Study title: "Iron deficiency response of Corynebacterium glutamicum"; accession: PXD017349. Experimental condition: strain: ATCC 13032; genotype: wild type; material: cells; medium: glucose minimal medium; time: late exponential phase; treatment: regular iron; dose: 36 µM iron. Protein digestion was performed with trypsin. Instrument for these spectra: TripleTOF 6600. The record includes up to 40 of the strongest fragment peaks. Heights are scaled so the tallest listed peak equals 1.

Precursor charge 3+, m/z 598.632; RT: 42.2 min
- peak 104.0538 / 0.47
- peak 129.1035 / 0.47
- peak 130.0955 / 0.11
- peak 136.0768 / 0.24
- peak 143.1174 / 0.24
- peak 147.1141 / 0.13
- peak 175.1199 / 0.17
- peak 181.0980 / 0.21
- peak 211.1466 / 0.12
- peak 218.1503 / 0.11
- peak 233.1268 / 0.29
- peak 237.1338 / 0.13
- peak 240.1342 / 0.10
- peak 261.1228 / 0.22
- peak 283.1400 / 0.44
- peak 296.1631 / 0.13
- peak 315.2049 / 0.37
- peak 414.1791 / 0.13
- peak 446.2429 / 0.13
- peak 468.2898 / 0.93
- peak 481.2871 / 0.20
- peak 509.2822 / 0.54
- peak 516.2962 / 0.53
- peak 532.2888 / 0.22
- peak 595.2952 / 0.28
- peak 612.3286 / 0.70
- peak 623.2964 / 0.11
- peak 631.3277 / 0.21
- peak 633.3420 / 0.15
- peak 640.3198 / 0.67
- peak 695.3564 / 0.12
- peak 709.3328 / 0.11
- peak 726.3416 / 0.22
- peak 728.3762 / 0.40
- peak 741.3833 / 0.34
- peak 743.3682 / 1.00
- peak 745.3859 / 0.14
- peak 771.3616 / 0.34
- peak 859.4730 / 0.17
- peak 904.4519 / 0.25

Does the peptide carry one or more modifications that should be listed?
The answer is no.

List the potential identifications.
RPSPAMMPPTPGQMPAK (very strong, 99%)

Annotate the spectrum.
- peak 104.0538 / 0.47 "imm M"
- peak 129.1035 / 0.47 "y(1)-H2O"
- peak 130.0955 / 0.11 "?"
- peak 136.0768 / 0.24 "?"
- peak 143.1174 / 0.24 "?"
- peak 147.1141 / 0.13 "y(1)"
- peak 175.1199 / 0.17 "?"
- peak 181.0980 / 0.21 "?"
- peak 211.1466 / 0.12 "?"
- peak 218.1503 / 0.11 "y(2)"
- peak 233.1268 / 0.29 "?"
- peak 237.1338 / 0.13 "b(2)-NH3"
- peak 240.1342 / 0.10 "?"
- peak 261.1228 / 0.22 "?"
- peak 283.1400 / 0.44 "int(PGQ)"
- peak 296.1631 / 0.13 "int(PPT)"
- peak 315.2049 / 0.37 "y(3)"
- peak 414.1791 / 0.13 "int(PGQM)"
- peak 446.2429 / 0.13 "y(4)"
- peak 468.2898 / 0.93 "?"
- peak 481.2871 / 0.20 "a(5)"
- peak 509.2822 / 0.54 "b(5)"
- peak 516.2962 / 0.53 "?"
- peak 532.2888 / 0.22 "?"
- peak 595.2952 / 0.28 "?"
- peak 612.3286 / 0.70 "a(6)"
- peak 623.2964 / 0.11 "b(6)-NH3"
- peak 631.3277 / 0.21 "y(6)"
- peak 633.3420 / 0.15 "?"
- peak 640.3198 / 0.67 "b(6)"
- peak 695.3564 / 0.12 "?"
- peak 709.3328 / 0.11 "?"
- peak 726.3416 / 0.22 "?"
- peak 728.3762 / 0.40 "y(7)"
- peak 741.3833 / 0.34 "?"
- peak 743.3682 / 1.00 "a(7)"
- peak 745.3859 / 0.14 "?"
- peak 771.3616 / 0.34 "b(7)"
- peak 859.4730 / 0.17 "?"
- peak 904.4519 / 0.25 "?"